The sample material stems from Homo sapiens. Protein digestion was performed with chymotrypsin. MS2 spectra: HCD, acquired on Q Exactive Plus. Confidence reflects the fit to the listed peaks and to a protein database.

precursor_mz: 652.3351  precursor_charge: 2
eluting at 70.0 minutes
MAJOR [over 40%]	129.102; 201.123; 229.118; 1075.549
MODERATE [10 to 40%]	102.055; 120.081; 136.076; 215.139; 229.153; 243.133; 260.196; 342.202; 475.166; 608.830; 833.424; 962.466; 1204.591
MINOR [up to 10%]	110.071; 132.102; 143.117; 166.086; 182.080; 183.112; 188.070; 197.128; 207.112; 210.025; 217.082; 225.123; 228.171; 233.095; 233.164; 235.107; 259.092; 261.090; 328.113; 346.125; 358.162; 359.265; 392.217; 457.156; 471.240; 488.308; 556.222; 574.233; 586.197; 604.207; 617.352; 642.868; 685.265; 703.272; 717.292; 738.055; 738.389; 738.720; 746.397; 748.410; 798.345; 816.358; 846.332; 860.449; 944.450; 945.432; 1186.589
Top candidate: VELESEEEVKL, probability 0.99
PTMs: none
Formula: C56H94N12O23
Calculated monoisotopic mass: 1302.6555 Da
Error: +0.1 ppm
Intensity explained: 65%
Bond coverage: 10 of 10
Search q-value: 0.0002
Order taken from the database: none
Fragment annotation: {"b2": 229.118, "a2": 201.123, "y9": 1075.549, "y7": 833.424, "y2": 260.196, "y8": 962.466, "int(EL)": 243.133, "int(EL-CO)": 215.139, "immonium E": 102.055, "b3": 342.202, "int(ESEE)": 475.166, "y10": 1204.591, "y8-H2O": 944.450, "y3": 359.265, "y5": 617.352, "b7": 816.358, "int(VK)": 228.171, "y6": 746.397, "int(EE)": 259.092, "int(EEV)": 358.162, "y4": 488.308, "y8-NH3": 945.432, "int(ESE)": 346.125, "int(ES)": 217.082, "y1": 132.102, "int(EL-H2O)": 225.123, "y10-H2O": 1186.589, "b4": 471.240, "b7-H2O": 798.345, "int(ESE-H2O)": 328.113}